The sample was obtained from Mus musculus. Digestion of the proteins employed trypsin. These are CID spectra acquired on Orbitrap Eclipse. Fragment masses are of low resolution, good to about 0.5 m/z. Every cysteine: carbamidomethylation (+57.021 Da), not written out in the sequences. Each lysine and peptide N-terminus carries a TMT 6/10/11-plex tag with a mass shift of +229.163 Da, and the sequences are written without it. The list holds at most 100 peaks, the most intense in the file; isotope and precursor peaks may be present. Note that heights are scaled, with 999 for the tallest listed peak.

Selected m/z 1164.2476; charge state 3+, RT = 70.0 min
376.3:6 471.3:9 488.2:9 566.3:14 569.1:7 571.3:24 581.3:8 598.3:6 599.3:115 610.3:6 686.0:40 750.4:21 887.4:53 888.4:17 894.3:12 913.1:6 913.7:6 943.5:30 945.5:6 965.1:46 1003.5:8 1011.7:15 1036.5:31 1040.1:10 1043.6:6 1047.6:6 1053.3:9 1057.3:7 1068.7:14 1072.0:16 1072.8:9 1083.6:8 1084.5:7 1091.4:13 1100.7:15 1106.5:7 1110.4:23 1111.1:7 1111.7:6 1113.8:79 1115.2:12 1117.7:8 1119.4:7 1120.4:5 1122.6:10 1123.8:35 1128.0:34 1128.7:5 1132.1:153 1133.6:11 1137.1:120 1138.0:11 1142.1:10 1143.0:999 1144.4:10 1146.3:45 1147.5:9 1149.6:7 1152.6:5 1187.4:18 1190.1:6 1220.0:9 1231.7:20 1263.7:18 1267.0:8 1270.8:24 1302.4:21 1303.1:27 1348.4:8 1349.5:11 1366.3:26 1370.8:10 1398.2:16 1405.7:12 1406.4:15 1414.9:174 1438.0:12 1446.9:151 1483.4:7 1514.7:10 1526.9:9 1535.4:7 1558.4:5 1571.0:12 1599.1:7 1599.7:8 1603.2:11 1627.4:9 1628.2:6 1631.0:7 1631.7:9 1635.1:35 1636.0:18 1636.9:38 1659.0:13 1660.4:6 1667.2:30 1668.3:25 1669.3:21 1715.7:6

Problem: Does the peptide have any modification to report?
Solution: Yes, record oxidation on M17.

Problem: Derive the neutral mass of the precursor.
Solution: In daltons, 3489.721, from (m/z − 1.00728) × 3.

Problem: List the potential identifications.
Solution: GPSQPPTAAQPSGPVNM[Oxidation]EETRPEGGYFSK 99%

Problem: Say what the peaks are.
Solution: 1446.9 y25^2, 599.3 b4, 887.4 y6, 686.0 y10^2, 1036.5 b9, 1303.1 b23^2, 571.3 a4, 750.4 y11^2, 888.4 y6 13C